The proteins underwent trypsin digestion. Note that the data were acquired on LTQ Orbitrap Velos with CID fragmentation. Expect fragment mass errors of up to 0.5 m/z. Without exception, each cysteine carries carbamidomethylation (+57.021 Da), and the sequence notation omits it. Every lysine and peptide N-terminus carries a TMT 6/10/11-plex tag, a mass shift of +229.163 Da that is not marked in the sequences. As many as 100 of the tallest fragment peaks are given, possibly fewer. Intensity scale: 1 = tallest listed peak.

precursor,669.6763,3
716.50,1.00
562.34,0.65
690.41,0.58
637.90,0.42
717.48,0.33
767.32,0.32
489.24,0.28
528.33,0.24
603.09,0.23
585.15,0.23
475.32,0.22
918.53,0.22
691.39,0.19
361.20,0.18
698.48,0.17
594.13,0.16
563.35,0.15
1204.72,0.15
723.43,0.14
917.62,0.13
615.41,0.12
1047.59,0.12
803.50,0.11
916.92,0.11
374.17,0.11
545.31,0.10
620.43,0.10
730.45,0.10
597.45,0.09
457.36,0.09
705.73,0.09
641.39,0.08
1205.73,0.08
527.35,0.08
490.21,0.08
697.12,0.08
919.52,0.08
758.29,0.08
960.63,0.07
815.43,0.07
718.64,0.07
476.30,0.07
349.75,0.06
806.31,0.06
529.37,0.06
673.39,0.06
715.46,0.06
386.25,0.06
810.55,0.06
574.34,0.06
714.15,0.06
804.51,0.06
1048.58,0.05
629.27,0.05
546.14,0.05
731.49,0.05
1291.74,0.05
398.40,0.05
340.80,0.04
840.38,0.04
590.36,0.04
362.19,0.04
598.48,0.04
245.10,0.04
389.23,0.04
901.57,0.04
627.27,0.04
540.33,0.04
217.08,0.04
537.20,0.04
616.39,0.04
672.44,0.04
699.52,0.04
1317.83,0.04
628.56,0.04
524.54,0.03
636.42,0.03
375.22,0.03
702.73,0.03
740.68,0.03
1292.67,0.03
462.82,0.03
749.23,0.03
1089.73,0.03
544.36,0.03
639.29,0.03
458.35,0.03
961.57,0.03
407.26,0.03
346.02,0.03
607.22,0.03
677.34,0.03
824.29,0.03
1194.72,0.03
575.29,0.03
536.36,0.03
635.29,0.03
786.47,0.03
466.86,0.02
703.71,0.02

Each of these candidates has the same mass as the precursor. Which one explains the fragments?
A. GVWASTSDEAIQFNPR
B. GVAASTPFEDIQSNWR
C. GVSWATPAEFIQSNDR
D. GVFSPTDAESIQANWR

The answer is B, GVAASTPFEDIQSNWR. Series b and y, matched ions: 7 for A, 23 for B, 4 for C and 6 for D.

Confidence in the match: 0.99
Marked peaks: {"y2+": 361.20, "y2+ isotope": 362.19, "b2+": 386.25, "b3+": 457.36, "y3+": 475.32, "y3+ isotope": 476.30, "b4+": 528.33, "b4+ isotope": 529.37, "y4-H2O+": 544.36, "y4-NH3+ or b9++": 545.31, "y4+": 562.34, "y4+ isotope": 563.35, "b10-H2O++": 594.13, "b5-H2O+": 597.45, "b5-H2O+ isotope": 598.48, "b10++": 603.09, "b5+": 615.41, "b5+ isotope": 616.39, "y5-H2O+": 672.44, "y5-NH3+": 673.39, "y5+": 690.41, "y5+ isotope": 691.39, "b6-H2O+": 698.48, "b6-H2O+ isotope": 699.52, "b6+": 716.50, "b6+ isotope": 717.48, "b12++": 723.43, "b13++": 767.32, "y6-NH3+": 786.47, "y6+": 803.50, "y6+ isotope": 804.51, "b15++": 916.92, "y7+": 918.53, "y7+ isotope": 919.52, "b8+": 960.63, "b8+ isotope": 961.57, "y8+": 1047.59, "y8+ isotope": 1048.58, "b9+": 1089.73, "y9+": 1194.72, "b10+": 1204.72, "b10+ isotope": 1205.73, "y10+": 1291.74, "y10+ isotope": 1292.67, "b11+": 1317.83}